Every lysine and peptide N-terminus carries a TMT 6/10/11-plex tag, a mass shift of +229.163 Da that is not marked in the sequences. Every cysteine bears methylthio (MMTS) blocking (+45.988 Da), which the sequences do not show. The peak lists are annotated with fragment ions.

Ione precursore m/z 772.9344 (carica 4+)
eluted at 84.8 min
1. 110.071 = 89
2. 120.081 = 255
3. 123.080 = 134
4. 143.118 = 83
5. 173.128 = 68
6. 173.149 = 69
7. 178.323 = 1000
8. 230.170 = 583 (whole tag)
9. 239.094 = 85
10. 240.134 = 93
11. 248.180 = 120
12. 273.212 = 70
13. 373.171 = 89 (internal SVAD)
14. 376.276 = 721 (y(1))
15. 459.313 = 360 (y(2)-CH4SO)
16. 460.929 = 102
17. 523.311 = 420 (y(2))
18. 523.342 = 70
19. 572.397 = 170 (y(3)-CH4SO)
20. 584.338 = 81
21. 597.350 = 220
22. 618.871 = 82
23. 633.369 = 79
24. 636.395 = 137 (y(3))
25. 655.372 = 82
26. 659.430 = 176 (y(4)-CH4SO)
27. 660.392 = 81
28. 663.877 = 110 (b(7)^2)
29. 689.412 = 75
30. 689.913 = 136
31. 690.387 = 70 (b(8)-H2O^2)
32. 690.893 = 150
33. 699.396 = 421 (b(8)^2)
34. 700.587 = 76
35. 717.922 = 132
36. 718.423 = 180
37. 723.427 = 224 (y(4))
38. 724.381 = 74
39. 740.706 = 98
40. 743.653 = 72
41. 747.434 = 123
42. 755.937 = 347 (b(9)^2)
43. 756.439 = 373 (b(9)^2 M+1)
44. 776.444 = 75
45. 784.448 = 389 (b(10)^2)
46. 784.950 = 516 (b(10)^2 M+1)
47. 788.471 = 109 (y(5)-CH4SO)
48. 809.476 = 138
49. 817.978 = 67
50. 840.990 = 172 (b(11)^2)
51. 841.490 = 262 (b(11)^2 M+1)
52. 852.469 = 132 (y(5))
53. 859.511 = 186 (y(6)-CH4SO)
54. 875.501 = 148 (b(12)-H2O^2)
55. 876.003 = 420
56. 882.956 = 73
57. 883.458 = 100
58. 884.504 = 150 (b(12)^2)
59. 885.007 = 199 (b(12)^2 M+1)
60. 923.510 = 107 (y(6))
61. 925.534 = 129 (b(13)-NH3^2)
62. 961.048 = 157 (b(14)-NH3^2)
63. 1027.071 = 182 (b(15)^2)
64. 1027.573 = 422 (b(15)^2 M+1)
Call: LKGYTSW(+31.99)AIGLSVADLAESIM(+15.99)K [80%]
Measured neutral mass: 3087.708 Da

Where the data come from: The biological source of the sample is Mus musculus. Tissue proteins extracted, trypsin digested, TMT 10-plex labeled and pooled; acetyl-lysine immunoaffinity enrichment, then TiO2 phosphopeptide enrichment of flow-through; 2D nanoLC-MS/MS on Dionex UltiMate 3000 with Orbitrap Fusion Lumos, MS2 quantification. Cleaved with trypsin. The mass spectrometer used for acquisition was Orbitrap Fusion Lumos.